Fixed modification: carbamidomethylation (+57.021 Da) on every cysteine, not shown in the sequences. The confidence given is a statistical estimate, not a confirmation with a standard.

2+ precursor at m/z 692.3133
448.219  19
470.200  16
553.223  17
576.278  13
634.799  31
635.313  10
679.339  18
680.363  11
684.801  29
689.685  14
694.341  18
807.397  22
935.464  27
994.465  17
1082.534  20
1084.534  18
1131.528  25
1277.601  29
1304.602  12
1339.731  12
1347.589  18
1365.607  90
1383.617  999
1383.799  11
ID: DHHYFK[hydroxyisobutyryl]YCK (very weak, 30%); else DHHYFKYCK[hydroxyisobutyryl] (very weak, 5%); else anything else (moderate, 65%)
Too few site-determining ions to place the modification firmly.
Neutral mass: 1382.612 Da
Annotated peaks, taking the likeliest candidate:
470.200	y(3)
553.223	b(4)
634.799	y(8)^2
994.465	y(6)
1131.528	y(7)
1383.617	precursor

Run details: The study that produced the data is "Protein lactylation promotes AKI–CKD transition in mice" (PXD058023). The sample was prepared from Mus musculus. Sample conditions: material: kidney. Digest: trypsin. Instrument of acquisition: timsTOF Pro. Fragment m/z values are singly charged equivalents where a charge could be assigned, and as recorded otherwise.